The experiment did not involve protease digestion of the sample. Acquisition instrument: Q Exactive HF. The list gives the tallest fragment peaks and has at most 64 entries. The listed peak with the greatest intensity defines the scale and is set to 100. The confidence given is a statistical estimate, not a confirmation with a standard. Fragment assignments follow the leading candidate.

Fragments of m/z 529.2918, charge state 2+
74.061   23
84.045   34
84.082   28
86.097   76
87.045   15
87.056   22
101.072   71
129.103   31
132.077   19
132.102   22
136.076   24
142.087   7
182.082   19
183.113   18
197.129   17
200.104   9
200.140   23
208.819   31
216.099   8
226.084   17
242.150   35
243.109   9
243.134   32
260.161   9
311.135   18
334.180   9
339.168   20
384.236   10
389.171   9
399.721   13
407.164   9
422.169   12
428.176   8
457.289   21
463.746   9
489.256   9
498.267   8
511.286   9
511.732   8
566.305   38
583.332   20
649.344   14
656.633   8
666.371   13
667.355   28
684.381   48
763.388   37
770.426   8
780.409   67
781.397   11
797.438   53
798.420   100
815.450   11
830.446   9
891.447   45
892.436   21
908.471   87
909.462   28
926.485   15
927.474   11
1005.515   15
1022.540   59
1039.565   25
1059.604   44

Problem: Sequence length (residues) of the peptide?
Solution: The peptide is 9 residues long.

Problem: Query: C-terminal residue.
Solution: Leucine or isoleucine, L/I.

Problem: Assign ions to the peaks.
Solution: 132.102 [y1 +I]; 260.161 [y2 +Q]; 830.446 [y7]; 384.236 [b3 +QVR]; 583.332 [b5 +QA]; 684.381 [b6 +T]; 798.420 [b7 +N]; 399.721 [b7²⁺]; 926.485 [b8 +Q]; 463.746 [b8²⁺]; 242.150 [y2-H2O]; 243.134 [y2-NH3]; 566.305 [b5-NH3]; 666.371 [b6-H2O]; 667.355 [b6-NH3]; 334.180 [b6-NH3²⁺]; 780.409 [b7-H2O]; 781.397 [b7-NH3]; 908.471 [b8-H2O]; 909.462 [b8-NH3]; 101.072 [a1]; 200.140 [a2]; 770.426 [a7]; 200.104 [internal QA]; 216.099 [internal TN]; 243.109 [internal NQ]; 74.061 [imm(T)]; 84.045 [imm(Q-NH3)]; 86.097 [imm(L/I)]; 87.056 [imm(N)]

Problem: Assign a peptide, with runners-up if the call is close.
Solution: QVRQATNQI (prob. 99%)